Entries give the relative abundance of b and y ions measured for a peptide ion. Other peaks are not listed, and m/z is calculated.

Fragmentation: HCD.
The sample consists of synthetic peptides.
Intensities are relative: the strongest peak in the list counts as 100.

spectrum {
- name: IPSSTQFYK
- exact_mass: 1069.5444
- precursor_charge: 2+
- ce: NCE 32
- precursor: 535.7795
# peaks
147.113|4.8 <y1>
211.144|4.8 <b2>
298.176|0.6 <b3>
310.176|4.5 <y2>
343.679|0.1 <y5++>
385.208|0.2 <b4>
457.245|4.4 <y3>
479.237|100.0 <y8++>
486.256|0.2 <b5>
585.303|2.0 <y4>
614.314|0.7 <b6>
686.351|3.9 <y5>
761.383|0.7 <b7>
773.383|15.9 <y6>
860.415|43.1 <y7>
924.446|0.1 <b8>
957.468|26.0 <y8>
}

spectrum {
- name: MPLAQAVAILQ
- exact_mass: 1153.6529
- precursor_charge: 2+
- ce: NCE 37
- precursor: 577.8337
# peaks
147.076|100.0 <y1>
260.160|39.4 <y2>
541.280|14.7 <b5>
612.317|24.1 <b6>
711.386|17.2 <b7>
782.423|32.4 <b8>
}

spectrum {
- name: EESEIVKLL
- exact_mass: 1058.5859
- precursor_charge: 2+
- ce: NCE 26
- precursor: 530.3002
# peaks
132.102|44.6 <y1>
245.186|36.2 <y2>
259.092|47.0 <b2>
293.220|2.1 <y5++>
346.124|6.3 <b3>
357.742|1.0 <y6++>
373.281|100.0 <y3>
401.258|18.9 <y7++>
408.211|0.9 <b7++>
464.753|3.6 <b8++>
465.779|1.5 <y8++>
472.349|95.2 <y4>
475.167|12.1 <b4>
585.433|71.9 <y5>
588.251|12.3 <b5>
687.320|11.6 <b6>
714.476|22.6 <y6>
801.508|76.6 <y7>
815.415|5.9 <b7>
928.499|14.9 <b8>
930.551|2.9 <y8>
}

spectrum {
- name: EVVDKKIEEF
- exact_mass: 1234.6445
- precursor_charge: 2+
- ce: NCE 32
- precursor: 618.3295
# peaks
166.086|74.1 <y1>
229.118|95.9 <b2>
295.129|12.9 <y2>
328.187|5.4 <b3>
397.226|14.1 <y6++>
424.171|6.0 <y3>
443.214|6.3 <b4>
454.740|19.4 <y7++>
504.274|59.2 <y8++>
535.790|37.1 <b9++>
553.808|26.4 <y9++>
665.350|39.3 <y5>
699.404|12.6 <b6>
793.445|66.5 <y6>
812.488|18.5 <b7>
908.472|100.0 <y7>
941.530|19.7 <b8>
1007.541|77.9 <y8>
1070.573|6.0 <b9>
}

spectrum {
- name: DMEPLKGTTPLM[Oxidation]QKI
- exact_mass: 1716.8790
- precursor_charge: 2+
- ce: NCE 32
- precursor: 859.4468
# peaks
247.075|65.3 <b2>
260.197|50.9 <y2>
376.117|53.0 <b3>
388.255|15.1 <y3>
473.170|40.5 <b4>
535.291|14.7 <y4>
566.823|29.2 <y10++>
671.892|100.0 <y12++>
736.413|14.8 <y13++>
745.428|56.8 <y6>
846.475|22.5 <y7>
973.466|36.7 <b9>
1004.544|50.3 <y9>
1132.639|32.8 <y10>
1342.776|17.9 <y12>
}

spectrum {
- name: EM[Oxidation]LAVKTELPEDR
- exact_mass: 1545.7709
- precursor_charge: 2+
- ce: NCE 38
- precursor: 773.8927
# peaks
175.119|69.9 <y1>
277.085|58.1 <b2>
290.146|39.6 <y2>
390.169|33.3 <b3>
419.188|2.5 <y3>
461.206|15.4 <b4>
494.259|8.0 <y8++>
516.241|50.4 <y4>
543.793|2.5 <y9++>
560.275|8.1 <b5>
579.312|4.4 <y10++>
629.323|53.7 <b11++>
629.325|53.7 <y5>
635.854|3.7 <y11++>
758.368|29.9 <y6>
859.416|96.3 <y7>
987.511|100.0 <y8>
1086.579|56.7 <y9>
1157.616|38.3 <y10>
1270.700|15.7 <y11>
}

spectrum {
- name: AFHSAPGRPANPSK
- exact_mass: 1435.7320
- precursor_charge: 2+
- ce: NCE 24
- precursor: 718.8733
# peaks
331.198|24.4 <y3>
356.172|38.2 <b3>
443.204|18.6 <b4>
514.241|23.4 <b5>
609.821|92.4 <y12++>
645.821|16.3 <b13++>
824.416|13.1 <b8>
923.506|100.0 <y9>
994.543|27.8 <y10>
1081.575|58.3 <y11>
1106.549|19.5 <b11>
}

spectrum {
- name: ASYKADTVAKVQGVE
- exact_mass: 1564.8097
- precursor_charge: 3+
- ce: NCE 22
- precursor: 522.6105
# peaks
148.060|100.0 <y1>
159.076|3.7 <b2>
247.129|4.2 <y2>
304.150|2.5 <y3>
365.708|1.9 <y7++>
369.177|3.0 <b7++>
418.711|4.0 <b8++>
432.209|2.2 <y4>
450.235|2.6 <b4>
518.277|2.3 <b10++>
521.272|1.8 <b5>
567.811|3.3 <b11++>
622.846|2.2 <y12++>
631.841|12.2 <b12++>
636.299|6.2 <b6>
659.372|6.8 <y6>
660.351|73.5 <b13++>
704.378|5.9 <y13++>
709.886|63.0 <b14++>
730.409|25.7 <y7>
737.346|22.9 <b7>
747.894|5.0 <y14++>
829.478|1.4 <y8>
836.415|20.2 <b8>
907.452|13.2 <b9>
}

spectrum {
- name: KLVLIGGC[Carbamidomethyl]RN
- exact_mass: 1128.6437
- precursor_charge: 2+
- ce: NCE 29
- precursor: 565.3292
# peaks
133.061|4.8 <y1>
242.186|18.6 <b2>
289.162|1.1 <y2>
338.663|2.1 <y6++>
341.255|28.4 <b3>
395.205|1.7 <y7++>
444.740|1.7 <y8++>
449.193|4.2 <y3>
454.339|27.8 <b4>
499.302|6.5 <b9++>
501.282|1.1 <y9++>
506.214|11.7 <y4>
563.235|100.0 <y5>
567.423|32.3 <b5>
624.444|2.9 <b6>
676.320|63.7 <y6>
789.404|65.9 <y7>
888.472|74.1 <y8>
1001.556|30.0 <y9>
}